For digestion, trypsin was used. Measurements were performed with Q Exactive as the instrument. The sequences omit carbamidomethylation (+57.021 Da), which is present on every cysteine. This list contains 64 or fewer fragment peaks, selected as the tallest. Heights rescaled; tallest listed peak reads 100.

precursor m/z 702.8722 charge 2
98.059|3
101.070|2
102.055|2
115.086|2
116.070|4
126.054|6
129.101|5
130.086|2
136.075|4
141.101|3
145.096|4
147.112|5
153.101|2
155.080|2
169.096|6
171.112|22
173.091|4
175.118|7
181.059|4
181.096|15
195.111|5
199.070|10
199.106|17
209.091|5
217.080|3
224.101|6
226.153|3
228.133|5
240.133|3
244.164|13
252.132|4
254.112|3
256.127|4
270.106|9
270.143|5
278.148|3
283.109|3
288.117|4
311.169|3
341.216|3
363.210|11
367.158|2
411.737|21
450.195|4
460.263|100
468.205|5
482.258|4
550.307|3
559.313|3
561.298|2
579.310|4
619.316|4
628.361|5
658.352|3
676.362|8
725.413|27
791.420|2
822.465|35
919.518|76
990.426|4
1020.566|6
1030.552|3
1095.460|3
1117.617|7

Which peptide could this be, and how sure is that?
{"ESAPTPPPPSSLPK": "near certain"}

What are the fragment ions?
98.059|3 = unknown
101.070|2 = unknown
102.055|2 = a1
115.086|2 = unknown
116.070|4 = unknown
126.054|6 = unknown
129.101|5 = y1-H2O
130.086|2 = y1-NH3
136.075|4 = unknown
141.101|3 = int AP-CO
145.096|4 = unknown
147.112|5 = y1
153.101|2 = unknown
155.080|2 = unknown
169.096|6 = int AP
171.112|22 = int PT-CO
173.091|4 = unknown
175.118|7 = unknown
181.059|4 = unknown
181.096|15 = int PT-H2O
195.111|5 = int PP
199.070|10 = b2-H2O
199.106|17 = int PT
209.091|5 = unknown
217.080|3 = b2
224.101|6 = unknown
226.153|3 = y2-H2O
228.133|5 = unknown
240.133|3 = unknown
244.164|13 = y2
252.132|4 = int APT-H2O
254.112|3 = unknown
256.127|4 = int SAP
270.106|9 = b3-H2O
270.143|5 = int APT
278.148|3 = unknown
283.109|3 = unknown
288.117|4 = b3
311.169|3 = unknown
341.216|3 = unknown
363.210|11 = y7(2+)
367.158|2 = b4-H2O
411.737|21 = y8(2+)
450.195|4 = unknown
460.263|100 = y9(2+)
468.205|5 = b5-H2O
482.258|4 = int PPSSL
550.307|3 = y11-H2O(2+)
559.313|3 = y11(2+)
561.298|2 = unknown
579.310|4 = int PPPSSL
619.316|4 = unknown
628.361|5 = y6
658.352|3 = unknown
676.362|8 = unknown
725.413|27 = y7
791.420|2 = unknown
822.465|35 = y8
919.518|76 = y9
990.426|4 = unknown
1020.566|6 = y10
1030.552|3 = unknown
1095.460|3 = unknown
1117.617|7 = y11